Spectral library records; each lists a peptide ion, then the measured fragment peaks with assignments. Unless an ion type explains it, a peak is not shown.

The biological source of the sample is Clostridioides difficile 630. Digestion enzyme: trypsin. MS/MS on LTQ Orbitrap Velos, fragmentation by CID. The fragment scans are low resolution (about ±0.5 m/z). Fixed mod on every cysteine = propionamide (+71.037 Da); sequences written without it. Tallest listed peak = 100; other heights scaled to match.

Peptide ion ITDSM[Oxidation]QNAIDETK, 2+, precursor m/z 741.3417
492.2 100 y4
493.3 17 y4 isotope
605.3 32 y5
625.3 32 y11-H2O^2+
634.5 38 y11^2+
676.4 32 y6
685.0 44 y12^2+
692.3 16 b6
732.2 87 parent-H2O^2+
790.5 30 y7
860.4 13 b8-NH3
877.5 16 b8
918.6 19 y8
973.5 17 b9-NH3
990.5 31 b9
991.6 13 b9 isotope
1065.6 21 y9
1152.7 21 y10
1267.7 46 y11
1268.7 19 y11 isotope
How sure: almost certain

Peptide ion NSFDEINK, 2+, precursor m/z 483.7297
174.0 3 a2
202.0 6 b2
261.1 3 y2
349.1 7 b3
474.9 100 parent-H2O^2+
503.2 4 y4
618.3 18 y5
688.4 5 b6-H2O
689.3 6 b6-NH3
765.3 39 y6
852.4 3 y7
How sure: almost certain

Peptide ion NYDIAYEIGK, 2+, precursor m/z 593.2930
204.2 4 y2
250.1 20 a2
261.2 4 b2-NH3
278.1 21 b2
317.2 5 y3
393.2 15 b3
446.4 9 y4
478.4 6 a4
506.3 20 b4
536.4 8 y9^2+
549.4 4 a5
577.4 15 b5
578.5 4 b5 isotope
584.6 30 parent-H2O^2+
609.4 25 y5
680.4 54 y6
681.4 5 y6 isotope
740.4 5 b6
793.5 25 y7
794.5 4 y7 isotope
869.4 4 b7
908.6 100 y8
909.6 11 y8 isotope
965.5 4 b8-NH3
982.5 11 b8
How sure: almost certain

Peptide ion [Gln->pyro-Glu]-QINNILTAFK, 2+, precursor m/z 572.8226
294.2 23 y2
365.3 15 y3
453.3 100 b4
454.3 18 b4 isotope
466.3 27 y4
563.7 53 parent-H2O^2+
579.4 12 y5
679.4 36 b6
680.5 14 b6 isotope
692.5 85 y6
693.5 24 y6 isotope
762.5 29 b7-H2O
780.5 25 b7
781.6 9 b7 isotope
833.5 33 b8-H2O
834.5 14 b8-H2O isotope
851.5 44 b8
852.5 17 b8 isotope
998.6 39 b9
999.6 17 b9 isotope
How sure: almost certain

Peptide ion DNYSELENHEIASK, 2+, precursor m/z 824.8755
305.2 25 y3
418.3 30 y4
547.2 24 y5
591.3 17 b5-H2O
629.1 35 y11^2+
684.4 31 y6
710.6 84 y12^2+
767.5 100 y13^2+
780.5 18 y7-H2O
798.4 80 y7
799.5 19 y7 isotope
816.2 96 parent-H2O^2+
927.4 95 y8
928.5 28 y8 isotope
1040.5 74 y9
1041.5 38 y9 isotope
1102.4 21 b9
1169.6 34 y10
1170.6 24 y10 isotope
1231.4 35 b10
1232.5 22 b10 isotope
1256.6 57 y11
1257.7 35 y11 isotope
1344.7 63 b11
1345.6 35 b11 isotope
1415.6 39 b12
1416.7 25 b12 isotope
1502.7 16 b13
How sure: almost certain